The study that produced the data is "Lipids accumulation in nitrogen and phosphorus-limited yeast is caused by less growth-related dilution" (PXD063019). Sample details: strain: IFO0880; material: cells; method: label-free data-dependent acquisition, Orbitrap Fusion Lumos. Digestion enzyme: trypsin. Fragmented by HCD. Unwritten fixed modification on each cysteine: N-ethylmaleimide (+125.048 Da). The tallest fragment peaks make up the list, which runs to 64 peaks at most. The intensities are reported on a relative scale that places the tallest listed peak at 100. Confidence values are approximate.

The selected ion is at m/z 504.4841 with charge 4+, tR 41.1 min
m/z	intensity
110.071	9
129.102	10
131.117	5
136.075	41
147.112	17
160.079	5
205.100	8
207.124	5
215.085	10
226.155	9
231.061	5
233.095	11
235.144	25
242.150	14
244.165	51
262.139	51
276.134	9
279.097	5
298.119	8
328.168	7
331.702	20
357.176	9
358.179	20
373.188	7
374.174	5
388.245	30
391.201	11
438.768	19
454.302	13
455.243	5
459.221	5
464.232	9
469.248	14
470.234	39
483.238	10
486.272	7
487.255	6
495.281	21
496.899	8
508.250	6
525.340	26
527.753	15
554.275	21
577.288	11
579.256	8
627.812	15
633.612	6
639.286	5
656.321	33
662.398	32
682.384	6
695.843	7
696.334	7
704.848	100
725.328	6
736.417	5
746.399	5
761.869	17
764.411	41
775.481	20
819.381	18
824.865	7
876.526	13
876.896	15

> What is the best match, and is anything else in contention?
VYDDNPGTVHGFGCRPR (99%)

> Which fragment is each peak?
- y12^2+, 704.848
- imm(Y), 136.075
- y12^3+, 470.234
- a2, 235.144
- y14^2+, 819.381
- y13^2+, 761.869
- y8^2+, 527.753
- y15^2+, 876.896
- y10^2+, 627.812
- y9^2+, 577.288
- imm(H), 110.071
- y5^2+, 357.176
- y12-H2O^2+, 695.843
- y13^3+, 508.250
- y7^2+, 459.221
- y16^3+, 639.286
Apparently also in the isolation window: MTLHAPLPK [z=2] - y1 147.112, b2 233.095, y2 244.165, y4 454.302, b4 483.238, y5 525.340, b5 554.275, y6 662.398, b7 764.411, y7 775.481, y8 876.526